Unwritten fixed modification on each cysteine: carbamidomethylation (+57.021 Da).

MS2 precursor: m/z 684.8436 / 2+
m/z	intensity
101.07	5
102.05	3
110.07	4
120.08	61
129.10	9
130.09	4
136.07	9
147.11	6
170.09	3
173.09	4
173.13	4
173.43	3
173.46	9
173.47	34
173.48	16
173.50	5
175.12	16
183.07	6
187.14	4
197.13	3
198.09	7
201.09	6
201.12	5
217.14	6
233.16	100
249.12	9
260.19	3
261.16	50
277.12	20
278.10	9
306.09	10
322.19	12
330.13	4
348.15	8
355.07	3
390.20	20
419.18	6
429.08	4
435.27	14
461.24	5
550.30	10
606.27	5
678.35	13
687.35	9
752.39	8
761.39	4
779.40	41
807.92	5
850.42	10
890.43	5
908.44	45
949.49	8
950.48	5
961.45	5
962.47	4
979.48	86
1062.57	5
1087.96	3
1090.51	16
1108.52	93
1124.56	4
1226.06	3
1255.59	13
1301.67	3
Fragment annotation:
imm Q	101.07
imm E	102.05
imm F	120.08
int(EA-28)	173.09
y1	175.12
int(EA-18)	183.07
int(EA)	201.09
a2	233.16
int(FE-28)	249.12
b2	261.16
int(FE)	277.12
y2	322.19
int(EAE)	330.13
int(FEA)	348.15
b3	390.20
y3	435.27
b4	461.24
y4	550.30
y5	678.35
y6-18	761.39
y6	779.40
y7-18	890.43
y7	908.44
y8	979.48
y9-18	1090.51
y9	1108.52
y10	1255.59
Peptide call: LFEAETQDLFR
Match probability: 0.99
Formula: C62H93N15O20
Monoisotopic mass: 1367.6721 Da
Bond coverage: 10 of 10
Order not shown by the fragments: none

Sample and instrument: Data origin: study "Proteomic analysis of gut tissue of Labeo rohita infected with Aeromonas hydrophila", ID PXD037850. The sample is from Labeo rohita. The sample: material: intestine tissue; treatment: vehicle (PBS injection); time: 48 hours post infection. The digesting enzyme was trypsin. Fragment spectra were generated by HCD and measured on Orbitrap Fusion.